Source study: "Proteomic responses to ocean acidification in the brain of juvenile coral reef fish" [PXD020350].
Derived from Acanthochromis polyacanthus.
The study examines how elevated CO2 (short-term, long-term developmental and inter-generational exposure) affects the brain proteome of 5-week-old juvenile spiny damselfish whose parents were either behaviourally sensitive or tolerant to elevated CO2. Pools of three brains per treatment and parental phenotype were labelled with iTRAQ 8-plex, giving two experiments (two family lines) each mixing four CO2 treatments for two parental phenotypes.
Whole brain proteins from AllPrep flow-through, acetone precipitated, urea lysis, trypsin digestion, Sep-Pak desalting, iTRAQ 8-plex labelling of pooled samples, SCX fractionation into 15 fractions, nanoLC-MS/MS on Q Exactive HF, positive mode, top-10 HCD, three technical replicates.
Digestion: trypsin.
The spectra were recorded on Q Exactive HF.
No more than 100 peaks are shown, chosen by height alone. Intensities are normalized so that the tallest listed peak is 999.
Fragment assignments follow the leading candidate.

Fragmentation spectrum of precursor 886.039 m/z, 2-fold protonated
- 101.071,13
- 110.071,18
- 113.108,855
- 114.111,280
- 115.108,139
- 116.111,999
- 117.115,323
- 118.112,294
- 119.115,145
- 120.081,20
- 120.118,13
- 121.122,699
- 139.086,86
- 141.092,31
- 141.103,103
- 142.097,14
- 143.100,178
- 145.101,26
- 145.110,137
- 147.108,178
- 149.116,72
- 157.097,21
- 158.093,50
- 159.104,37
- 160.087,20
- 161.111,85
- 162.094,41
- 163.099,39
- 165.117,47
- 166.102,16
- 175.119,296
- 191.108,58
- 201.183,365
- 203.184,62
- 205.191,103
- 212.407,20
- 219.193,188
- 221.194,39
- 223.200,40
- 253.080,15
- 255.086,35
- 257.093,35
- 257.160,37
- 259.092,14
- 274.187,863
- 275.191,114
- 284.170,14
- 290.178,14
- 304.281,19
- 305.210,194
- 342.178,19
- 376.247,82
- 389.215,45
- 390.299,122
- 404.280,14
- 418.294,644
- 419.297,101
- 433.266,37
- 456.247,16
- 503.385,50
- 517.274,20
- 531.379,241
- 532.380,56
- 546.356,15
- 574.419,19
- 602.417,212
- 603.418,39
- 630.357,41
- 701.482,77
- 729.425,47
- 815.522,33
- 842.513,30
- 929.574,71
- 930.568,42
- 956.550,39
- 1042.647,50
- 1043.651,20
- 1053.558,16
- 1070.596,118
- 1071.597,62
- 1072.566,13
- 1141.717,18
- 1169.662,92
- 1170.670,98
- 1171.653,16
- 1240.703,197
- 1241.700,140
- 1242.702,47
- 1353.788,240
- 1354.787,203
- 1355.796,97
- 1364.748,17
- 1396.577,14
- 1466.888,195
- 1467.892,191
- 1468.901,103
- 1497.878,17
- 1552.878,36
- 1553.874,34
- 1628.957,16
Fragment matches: y1 at 175.12 | y2 at 274.19 | y3 at 389.22 | y4 at 517.27 | y5 at 630.36 | y6 at 729.43 | y7 at 842.51 | y8 at 956.55 | y9 at 1070.60 | y10 at 1169.66 | y11 at 1240.70 | y12 at 1353.79 | b1 at 418.29 | b2 at 531.38 | b3 at 602.42 | b4 at 701.48 | b5 at 815.52 | b6 at 929.57 | b7 at 1042.65 | b8 at 1141.72 | b11 at 1497.88 | y1-NH3 at 158.09 | y2-NH3 at 257.16 | y9-NH3 at 1053.56 | a1 at 390.30 | a2 at 503.39 | a3 at 574.42 | int(NNI) at 342.18 | int(VLQD) at 456.25 | Q immonium at 101.07 | tag ion at 305.21 | reporter at 113.11 | reporter at 114.11 | reporter at 115.11 | reporter at 116.11 | reporter at 117.12 | reporter at 118.11 | reporter at 119.12 | reporter at 120.12 | reporter at 121.12 | y2 13C at 275.19 | b1 13C at 419.30 | b2 13C at 532.38 | b3 13C at 603.42 | b7 13C at 1043.65 | y9 13C at 1071.60 | y10 13C at 1170.67 | y11 13C at 1241.70 | y11 13C2 at 1242.70 | y12 13C at 1354.79 | y12 13C2 at 1355.80
First choice: (itraq8)-LLAVNNIVLQDVR
ID confidence: very high, 99%
Other possibilities: none
Chemical formula: C72[13C]7H139N22[15N]O22
Explained intensity: 74%
Backbone bonds with an ion: 12 of 12
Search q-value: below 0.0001
Stretches of unproven order: none